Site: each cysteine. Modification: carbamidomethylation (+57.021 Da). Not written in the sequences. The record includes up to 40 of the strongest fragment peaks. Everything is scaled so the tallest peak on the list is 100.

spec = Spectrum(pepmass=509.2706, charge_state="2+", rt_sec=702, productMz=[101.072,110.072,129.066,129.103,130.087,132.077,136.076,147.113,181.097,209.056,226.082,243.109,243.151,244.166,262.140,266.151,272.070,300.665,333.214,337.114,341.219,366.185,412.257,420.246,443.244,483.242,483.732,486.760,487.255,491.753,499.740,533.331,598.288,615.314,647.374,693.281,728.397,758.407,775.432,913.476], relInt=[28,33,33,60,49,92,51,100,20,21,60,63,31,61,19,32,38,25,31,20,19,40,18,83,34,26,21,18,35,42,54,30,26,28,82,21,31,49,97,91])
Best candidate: NQQNISSVK (very high)
Calculated mass: 1016.5251 Da; Matched intensity: 45%; Backbone bonds with an ion: 6 of 8; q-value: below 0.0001; Organism: Homo sapiens; Observed mass: 1016.527 Da; Residues the ladder does not order: N1-Q2, S7-V8
Peak annotations: 101.072 -> immonium Q, 129.103 -> y1-H2O, 130.087 -> y1-NH3, 147.113 -> y1, 226.082 -> b2-NH3, 243.109 -> b2, 333.214 -> y3, 420.246 -> y4, 443.244 -> y8-H2O++, 533.331 -> y5, 647.374 -> y6, 758.407 -> y7-NH3, 775.432 -> y7

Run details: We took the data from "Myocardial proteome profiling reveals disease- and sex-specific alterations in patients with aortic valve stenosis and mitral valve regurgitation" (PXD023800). Source species: Homo sapiens. The sample: run type: pooled QC; method: Q Exactive HF-X, label-free data-dependent acquisition, unfractionated. The digesting enzyme was trypsin. Tandem mass spectra were obtained by HCD.